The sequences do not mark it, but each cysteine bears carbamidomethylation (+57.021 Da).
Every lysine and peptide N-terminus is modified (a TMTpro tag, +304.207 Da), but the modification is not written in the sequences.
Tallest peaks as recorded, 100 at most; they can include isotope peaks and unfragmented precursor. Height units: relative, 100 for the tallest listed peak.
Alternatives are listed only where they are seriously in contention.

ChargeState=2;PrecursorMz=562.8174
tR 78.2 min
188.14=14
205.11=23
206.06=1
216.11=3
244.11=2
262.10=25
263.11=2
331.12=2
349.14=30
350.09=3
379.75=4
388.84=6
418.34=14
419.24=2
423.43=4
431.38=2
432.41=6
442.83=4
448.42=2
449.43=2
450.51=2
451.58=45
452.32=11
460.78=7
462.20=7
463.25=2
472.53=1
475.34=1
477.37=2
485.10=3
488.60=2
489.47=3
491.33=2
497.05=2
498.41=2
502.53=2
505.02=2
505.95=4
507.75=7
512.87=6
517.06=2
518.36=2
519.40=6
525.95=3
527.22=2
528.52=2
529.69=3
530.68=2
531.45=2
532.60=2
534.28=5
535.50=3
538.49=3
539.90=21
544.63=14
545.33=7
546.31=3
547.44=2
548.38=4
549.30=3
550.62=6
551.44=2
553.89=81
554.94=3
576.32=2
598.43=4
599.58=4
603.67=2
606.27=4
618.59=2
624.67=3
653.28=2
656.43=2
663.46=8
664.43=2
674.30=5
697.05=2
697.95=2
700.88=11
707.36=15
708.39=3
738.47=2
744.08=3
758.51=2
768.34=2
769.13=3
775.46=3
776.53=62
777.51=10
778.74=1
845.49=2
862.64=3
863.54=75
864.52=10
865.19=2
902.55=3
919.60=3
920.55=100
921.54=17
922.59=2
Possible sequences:
* LTGSLSGW (99%)
Modified residues: only the fixed ones
Formula: C45[13C]7H82N10[15N]2O15
Theoretical neutral mass: 1123.6198 Da
Precursor mass error: +0.4 ppm
Bonds covered: 7 of 7
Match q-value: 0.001
From protein: Aconitate hydratase, mitochondrial (ACO2, Q99798)
Position in protein: 234-241
Species: Homo sapiens
Peptide ends: one end was not made by the enzyme
Order taken from the database: none
Peak annotations:
  188.14 y1-NH3
  205.11 y1
  244.11 y2-H2O
  262.10 y2
  331.12 y3-H2O
  349.14 y3
  350.09 y3 iso1
  418.34 b1
  419.24 b1 iso1
  462.20 y4
  463.25 y4 iso1
  519.40 b2
  548.38 a3
  553.89 parent-H2O²⁺
  576.32 b3
  606.27 y6
  663.46 b4
  664.43 b4 iso1
  707.36 y7
  708.39 y7 iso1
  758.51 b5-H2O
  776.53 b5
  777.51 b5 iso1
  863.54 b6
  864.52 b6 iso1
  902.55 b7-H2O
  920.55 b7
  921.54 b7 iso1

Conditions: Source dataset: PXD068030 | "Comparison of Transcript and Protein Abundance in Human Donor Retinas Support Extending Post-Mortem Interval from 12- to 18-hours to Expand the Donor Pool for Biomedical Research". Sample origin: Homo sapiens. Experimental condition: material: retina (macular punch inferior to fovea); mixed in multiplex: post-mortem interval 12 h and 18 h, 7 donors; fraction: high pH fraction 29% acetonitrile. The protease here was trypsin. Instrument: Orbitrap Eclipse, CID. Expect fragment mass errors of up to 0.5 m/z.